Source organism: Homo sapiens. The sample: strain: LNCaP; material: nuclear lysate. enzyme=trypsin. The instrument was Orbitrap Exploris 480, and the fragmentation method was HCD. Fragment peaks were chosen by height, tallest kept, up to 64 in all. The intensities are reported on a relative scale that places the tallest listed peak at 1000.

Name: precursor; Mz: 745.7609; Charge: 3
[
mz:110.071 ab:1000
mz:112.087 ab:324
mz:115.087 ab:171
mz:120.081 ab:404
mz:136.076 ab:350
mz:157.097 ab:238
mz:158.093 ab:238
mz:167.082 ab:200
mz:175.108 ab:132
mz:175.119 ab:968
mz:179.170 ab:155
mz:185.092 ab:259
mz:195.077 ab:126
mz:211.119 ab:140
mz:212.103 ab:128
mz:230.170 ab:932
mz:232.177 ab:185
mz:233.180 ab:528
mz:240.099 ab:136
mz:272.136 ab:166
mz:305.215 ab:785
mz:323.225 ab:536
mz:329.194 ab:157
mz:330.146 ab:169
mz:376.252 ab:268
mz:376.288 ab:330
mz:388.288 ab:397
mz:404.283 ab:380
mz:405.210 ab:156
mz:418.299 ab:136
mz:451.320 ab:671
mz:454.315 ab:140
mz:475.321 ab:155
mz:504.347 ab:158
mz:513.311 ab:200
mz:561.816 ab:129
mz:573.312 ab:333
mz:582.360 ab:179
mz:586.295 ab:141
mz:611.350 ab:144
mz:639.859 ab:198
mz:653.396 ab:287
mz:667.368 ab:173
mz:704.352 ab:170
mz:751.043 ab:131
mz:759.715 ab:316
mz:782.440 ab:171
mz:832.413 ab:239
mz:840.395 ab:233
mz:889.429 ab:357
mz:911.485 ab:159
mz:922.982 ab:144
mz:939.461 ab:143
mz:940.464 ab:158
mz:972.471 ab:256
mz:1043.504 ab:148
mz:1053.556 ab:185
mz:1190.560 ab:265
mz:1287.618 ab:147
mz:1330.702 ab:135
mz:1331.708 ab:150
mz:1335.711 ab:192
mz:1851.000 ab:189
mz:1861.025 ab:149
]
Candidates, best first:
1. [TMTpro]-VAK[TMTpro]QM[Oxidation]AAEEAMK[TMTpro] | 99%
Formula: C78[13C]21H170N18[15N]6O28S2 | Calculated monoisotopic mass: 2234.2584 Da | Matched intensity: 20% | Protein match: Double-stranded RNA-specific adenosine deaminase (ADAR, P55265) | Protein positions: 667-678 | Taxon: Homo sapiens | Residues the ladder does not order: Q4-M5
Explained peaks:
[
mz:110.071 ab:1000 (unassigned)
mz:112.087 ab:324 (unassigned)
mz:115.087 ab:171 (unassigned)
mz:120.081 ab:404 (unassigned)
mz:136.076 ab:350 (unassigned)
mz:157.097 ab:238 (unassigned)
mz:158.093 ab:238 (unassigned)
mz:167.082 ab:200 (unassigned)
mz:175.108 ab:132 (unassigned)
mz:175.119 ab:968 (unassigned)
mz:179.170 ab:155 (unassigned)
mz:185.092 ab:259 (unassigned)
mz:195.077 ab:126 (unassigned)
mz:211.119 ab:140 (unassigned)
mz:212.103 ab:128 (unassigned)
mz:230.170 ab:932 (unassigned)
mz:232.177 ab:185 (unassigned)
mz:233.180 ab:528 (unassigned)
mz:240.099 ab:136 (unassigned)
mz:272.136 ab:166 (unassigned)
mz:305.215 ab:785 (cleaved tag)
mz:323.225 ab:536 (unassigned)
mz:329.194 ab:157 (unassigned)
mz:330.146 ab:169 (unassigned)
mz:376.252 ab:268 (unassigned)
mz:376.288 ab:330 (a1)
mz:388.288 ab:397 (unassigned)
mz:404.283 ab:380 (b1)
mz:405.210 ab:156 (unassigned)
mz:418.299 ab:136 (unassigned)
mz:451.320 ab:671 (y1)
mz:454.315 ab:140 (b3++)
mz:475.321 ab:155 (b2)
mz:504.347 ab:158 (unassigned)
mz:513.311 ab:200 (unassigned)
mz:561.816 ab:129 (unassigned)
mz:573.312 ab:333 (unassigned)
mz:582.360 ab:179 (y2)
mz:586.295 ab:141 (unassigned)
mz:611.350 ab:144 (unassigned)
mz:639.859 ab:198 (unassigned)
mz:653.396 ab:287 (y3)
mz:667.368 ab:173 (unassigned)
mz:704.352 ab:170 (unassigned)
mz:751.043 ab:131 (unassigned)
mz:759.715 ab:316 (unassigned)
mz:782.440 ab:171 (y4)
mz:832.413 ab:239 (unassigned)
mz:840.395 ab:233 (unassigned)
mz:889.429 ab:357 (unassigned)
mz:911.485 ab:159 (y5)
mz:922.982 ab:144 (unassigned)
mz:939.461 ab:143 (unassigned)
mz:940.464 ab:158 (unassigned)
mz:972.471 ab:256 (unassigned)
mz:1043.504 ab:148 (unassigned)
mz:1053.556 ab:185 (y7)
mz:1190.560 ab:265 (unassigned)
mz:1287.618 ab:147 (unassigned)
mz:1330.702 ab:135 (unassigned)
mz:1331.708 ab:150 (unassigned)
mz:1335.711 ab:192 (unassigned)
mz:1851.000 ab:189 (unassigned)
mz:1861.025 ab:149 (unassigned)
]